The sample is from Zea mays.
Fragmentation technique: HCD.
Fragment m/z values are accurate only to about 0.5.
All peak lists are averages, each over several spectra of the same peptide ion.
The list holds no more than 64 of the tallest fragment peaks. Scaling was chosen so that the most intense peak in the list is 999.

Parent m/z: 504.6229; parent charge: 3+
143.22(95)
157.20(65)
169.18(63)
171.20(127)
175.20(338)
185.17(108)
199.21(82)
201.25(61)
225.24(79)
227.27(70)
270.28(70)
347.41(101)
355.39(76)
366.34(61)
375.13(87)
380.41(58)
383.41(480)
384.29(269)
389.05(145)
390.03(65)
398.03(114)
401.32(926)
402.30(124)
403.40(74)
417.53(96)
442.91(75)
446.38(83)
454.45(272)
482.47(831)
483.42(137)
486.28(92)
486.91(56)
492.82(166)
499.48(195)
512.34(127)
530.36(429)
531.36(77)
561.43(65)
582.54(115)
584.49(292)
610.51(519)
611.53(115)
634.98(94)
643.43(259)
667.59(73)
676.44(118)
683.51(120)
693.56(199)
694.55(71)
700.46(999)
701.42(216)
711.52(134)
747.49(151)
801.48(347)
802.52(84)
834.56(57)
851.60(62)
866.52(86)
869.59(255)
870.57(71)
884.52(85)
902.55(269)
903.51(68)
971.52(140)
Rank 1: RILVQTTGLEPER
Certainty: confident
Other candidates: none
Modifications: none
Calculated mass: 1510.8467 Da
Intensity explained: 71%
Backbone bonds with an ion: 10 of 12
Order taken from the database: R1-I2, P11-E12
Peak assignments:
ion	m/z
y1-18	157.20
y1	175.20
y3^2+	201.25
b2	270.28
b6-18^2+	347.41
a3	355.39
b3-17	366.34
b3	383.41
b7-18^2+	398.03
y3	401.32
y3 M+1	402.30
y8-18^2+	442.91
a4	454.45
b4	482.47
b4 M+1	483.42
y4-18	512.34
y4	530.36
y4 M+1	531.36
a5	582.54
b5	610.51
b5 M+1	611.53
y5	643.43
b6-18	693.56
y6	700.46
y6 M+1	701.42
b6	711.52
y7	801.48
y7 M+1	802.52
b8-18	851.60
b8	869.59
b8 M+1	870.57
y8-18	884.52
y8	902.55
y8 M+1	903.51